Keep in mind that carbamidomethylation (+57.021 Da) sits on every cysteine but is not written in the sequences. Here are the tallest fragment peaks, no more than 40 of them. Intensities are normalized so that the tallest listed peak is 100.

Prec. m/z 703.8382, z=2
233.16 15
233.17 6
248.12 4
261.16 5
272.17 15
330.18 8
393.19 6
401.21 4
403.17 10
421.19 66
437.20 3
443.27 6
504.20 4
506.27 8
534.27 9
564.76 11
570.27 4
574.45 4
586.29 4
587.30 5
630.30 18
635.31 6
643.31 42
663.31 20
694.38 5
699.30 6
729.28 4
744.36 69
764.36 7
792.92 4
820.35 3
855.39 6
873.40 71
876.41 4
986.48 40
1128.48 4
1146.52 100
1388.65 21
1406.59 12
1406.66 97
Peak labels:
a2: 233.16
b2: 261.16
y2: 272.17
a3: 393.19
y3: 401.21
int. CIE: 403.17
b3: 421.19
y8^2: 437.20
b4: 534.27
y10-H2O^2: 564.76
y5: 586.29
y11^2: 630.30
y6: 643.31
b5: 663.31
y7: 744.36
b6: 764.36
y8-H2O: 855.39
y8: 873.40
y9: 986.48
y10: 1146.52
precursor: 1406.66
Peptide: FLCIETGNAEPR
Estimated confidence: 99%
Calculated monoisotopic mass: 1405.6660 Da; Share of listed intensity explained: 84%; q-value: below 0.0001; Protein match: Putative glucose-6-phosphate 1-epimerase (Amuc_1261, B2URK1); Organism: Akkermansia muciniphila

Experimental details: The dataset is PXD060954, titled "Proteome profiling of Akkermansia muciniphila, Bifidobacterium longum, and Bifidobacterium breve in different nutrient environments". Sample from Akkermansia muciniphila ATCC BAA-835. Conditions of this sample: strain: ATCC BAA-835; treatment: monoculture; medium: BHI base medium; material: cell pellet; time: 24 h. The protein sample was treated with trypsin for digestion. Acquisition was done on timsTOF Pro.